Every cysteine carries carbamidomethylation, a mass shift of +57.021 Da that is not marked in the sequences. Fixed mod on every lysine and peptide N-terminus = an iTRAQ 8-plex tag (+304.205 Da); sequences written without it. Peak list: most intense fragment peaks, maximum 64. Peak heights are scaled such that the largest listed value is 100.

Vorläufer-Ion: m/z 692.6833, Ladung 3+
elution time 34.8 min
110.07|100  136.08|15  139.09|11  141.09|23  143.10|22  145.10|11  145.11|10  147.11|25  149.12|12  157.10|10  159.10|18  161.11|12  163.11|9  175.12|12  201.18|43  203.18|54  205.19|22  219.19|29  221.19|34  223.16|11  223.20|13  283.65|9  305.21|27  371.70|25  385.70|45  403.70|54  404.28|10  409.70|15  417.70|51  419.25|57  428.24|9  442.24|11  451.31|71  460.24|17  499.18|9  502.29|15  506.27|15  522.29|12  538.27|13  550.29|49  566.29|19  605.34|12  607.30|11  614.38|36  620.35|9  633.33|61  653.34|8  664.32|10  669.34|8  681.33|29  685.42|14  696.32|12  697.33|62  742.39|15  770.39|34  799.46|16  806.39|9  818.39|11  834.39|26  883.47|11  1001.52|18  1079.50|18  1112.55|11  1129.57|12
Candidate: NM[Oxidation]MHIQSDNAYK (prob. 0.50); or NMM[Oxidation]HIQSDNAYK (prob. 0.50)
Localization is not certain.
Measured neutral mass: 2075.028 Da
Peaks accounted for (best match): 110.07: Imm-H; 136.08: Imm-Y; 417.70: b(4)(2+); 419.25: b(1); 451.31: y(1); 502.29: b(2)-CH4SO; 538.27: b(6)(2+); 566.29: b(2); 614.38: y(2); 633.33: b(3)-CH4SO; 669.34: a(3); 685.42: y(3); 696.32: b(9)(2+); 697.33: b(3); 770.39: b(4)-CH4SO; 799.46: y(4); 806.39: a(4); 834.39: b(4); 883.47: b(5)-CH4SO; 1001.52: y(6); 1112.55: y(7)-NH3; 1129.57: y(7)

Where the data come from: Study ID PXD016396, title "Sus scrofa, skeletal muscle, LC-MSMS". Species: Sus scrofa domesticus. Sample conditions: run type: fraction series; strain: Duroc x Landrace x Large White crossbred; material: longissimus dorsi skeletal muscle; multiplexed diets: control (1.31% lysine), lysine deficiency (0.83% lysine), lysine rescue, pooled reference; fraction: 14. Protease used: trypsin. Fragmentation was carried out by HCD, with Orbitrap Fusion as the instrument.